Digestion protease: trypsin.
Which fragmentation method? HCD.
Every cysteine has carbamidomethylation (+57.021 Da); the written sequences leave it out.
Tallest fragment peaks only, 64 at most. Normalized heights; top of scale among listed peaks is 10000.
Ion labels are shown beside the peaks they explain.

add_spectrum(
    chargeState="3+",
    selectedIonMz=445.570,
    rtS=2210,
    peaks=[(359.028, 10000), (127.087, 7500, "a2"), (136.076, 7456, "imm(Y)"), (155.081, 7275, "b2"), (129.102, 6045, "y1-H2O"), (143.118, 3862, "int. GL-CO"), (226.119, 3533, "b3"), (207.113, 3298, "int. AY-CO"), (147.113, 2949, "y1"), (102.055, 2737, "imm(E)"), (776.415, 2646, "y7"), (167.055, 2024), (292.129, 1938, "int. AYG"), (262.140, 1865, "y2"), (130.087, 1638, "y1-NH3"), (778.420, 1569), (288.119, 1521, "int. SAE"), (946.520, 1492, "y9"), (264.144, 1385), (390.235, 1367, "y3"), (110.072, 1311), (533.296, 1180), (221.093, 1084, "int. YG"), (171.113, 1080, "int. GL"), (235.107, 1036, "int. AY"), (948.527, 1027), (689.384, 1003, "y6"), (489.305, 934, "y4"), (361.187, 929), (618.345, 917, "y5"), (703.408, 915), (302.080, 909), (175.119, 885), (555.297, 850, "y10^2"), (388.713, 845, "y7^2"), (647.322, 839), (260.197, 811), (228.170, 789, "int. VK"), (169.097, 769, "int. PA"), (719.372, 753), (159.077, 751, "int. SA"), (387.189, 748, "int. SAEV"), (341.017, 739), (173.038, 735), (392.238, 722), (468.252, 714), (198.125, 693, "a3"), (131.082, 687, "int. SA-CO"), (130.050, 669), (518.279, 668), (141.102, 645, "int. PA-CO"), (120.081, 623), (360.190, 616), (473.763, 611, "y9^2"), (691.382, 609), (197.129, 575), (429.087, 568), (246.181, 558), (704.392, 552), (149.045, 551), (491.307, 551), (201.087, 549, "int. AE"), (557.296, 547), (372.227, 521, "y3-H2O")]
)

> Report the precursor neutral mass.
1333.688 Da, found by subtracting 1.00728 from the m/z and multiplying the difference by 3.

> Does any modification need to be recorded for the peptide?
Yes, report deamidation on N12.

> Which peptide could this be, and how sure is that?
GPAYGLSAEVKN[+0.9840]K (prob. 0.99)

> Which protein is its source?
Calponin-1 (CNN1, P51911), residues 9 to 21.

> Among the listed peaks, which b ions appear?
b2 and b3.

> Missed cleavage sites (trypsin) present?
1, C-terminal to K11.

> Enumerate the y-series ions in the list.
y1, y2, y3, y4, y5, y6, y7, y9 and y10.